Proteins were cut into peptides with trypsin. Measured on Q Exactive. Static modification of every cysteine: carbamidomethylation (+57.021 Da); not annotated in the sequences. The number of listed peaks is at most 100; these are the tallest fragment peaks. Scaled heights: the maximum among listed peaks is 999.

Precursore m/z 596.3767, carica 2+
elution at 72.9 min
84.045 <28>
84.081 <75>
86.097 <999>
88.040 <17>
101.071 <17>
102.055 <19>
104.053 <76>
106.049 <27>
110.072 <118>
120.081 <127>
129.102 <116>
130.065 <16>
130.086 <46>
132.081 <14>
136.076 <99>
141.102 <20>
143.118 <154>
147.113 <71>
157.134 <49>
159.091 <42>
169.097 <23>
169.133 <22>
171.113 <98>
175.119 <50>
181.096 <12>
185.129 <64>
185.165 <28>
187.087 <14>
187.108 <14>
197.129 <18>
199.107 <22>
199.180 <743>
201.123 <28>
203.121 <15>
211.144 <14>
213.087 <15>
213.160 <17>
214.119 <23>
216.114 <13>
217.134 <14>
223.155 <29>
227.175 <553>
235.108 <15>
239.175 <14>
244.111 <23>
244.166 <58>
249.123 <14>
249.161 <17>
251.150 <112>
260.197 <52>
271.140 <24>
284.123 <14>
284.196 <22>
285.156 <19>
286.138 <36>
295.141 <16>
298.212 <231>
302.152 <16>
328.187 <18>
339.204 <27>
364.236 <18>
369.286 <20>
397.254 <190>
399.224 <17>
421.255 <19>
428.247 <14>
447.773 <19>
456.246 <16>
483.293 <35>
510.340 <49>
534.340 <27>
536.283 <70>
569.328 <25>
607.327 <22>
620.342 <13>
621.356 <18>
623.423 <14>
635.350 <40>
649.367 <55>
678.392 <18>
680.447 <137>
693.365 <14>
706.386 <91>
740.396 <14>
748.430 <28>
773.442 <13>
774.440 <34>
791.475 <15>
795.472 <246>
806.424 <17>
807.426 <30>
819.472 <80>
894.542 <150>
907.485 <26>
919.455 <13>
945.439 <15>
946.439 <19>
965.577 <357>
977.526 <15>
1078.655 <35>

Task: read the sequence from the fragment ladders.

The neutral mass is 1190.739 Da for the 2+ precursor at m/z 596.3767.

y series | from C-terminus | start H2O + H+ (19.018):
y1 147.113: +128.095 = K
y2 260.197: +113.084 = L/I
y3 397.254: +137.057 = H
y4 510.340: +113.086 = L/I
y5 623.423: +113.083 = L/I
y6 680.447: +57.024 = G
y7 795.472: +115.025 = D
y8 894.542: +99.070 = V
y9 965.577: +71.035 = A
y10 1078.655: +113.078 = L/I
Between the last y ion and the whole peptide (MH+): 113.09 = L/I

From a start of one proton (1.007), the b ions read from the N-terminal end:
b2 227.175: +226.168 = perhaps L/I + L/I
b3 298.212: +71.037 = A
b? 569.328: +271.116 = a gap consistent with D + R

The spectrum is assigned to LLAVDGLIHIK, calculated mass 1190.739 Da. The masses do not tell L from I, so that choice is not read from the ladders.

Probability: 0.99
Ions assigned:
y1 +K: 147.11
y2 +I: 260.20
y3 +H: 397.25
y4 +I: 510.34
y5 +L: 623.42
y6 +G: 680.45
y7 +D: 795.47
y8 +V: 894.54
y8++: 447.77
y9 +A: 965.58
y9++: 483.29
y10 +L: 1078.66
b2 +LL: 227.18
b3 +A: 298.21
b6 +VDG: 569.33
y1-H2O: 129.10
y1-NH3: 130.09
a2: 199.18
internal AV-CO: 143.12
internal LA-CO: 157.13
internal AV: 171.11
internal LA: 185.13
internal IH-CO: 223.16
internal IH: 251.15
internal LAV: 284.20
internal AVD: 286.14
internal LIH: 364.24
internal LAVD: 399.22
internal GLIH: 421.26
Imm-K-NH3: 84.08
Imm-L/I: 86.10
Imm-D: 88.04
Imm-H: 110.07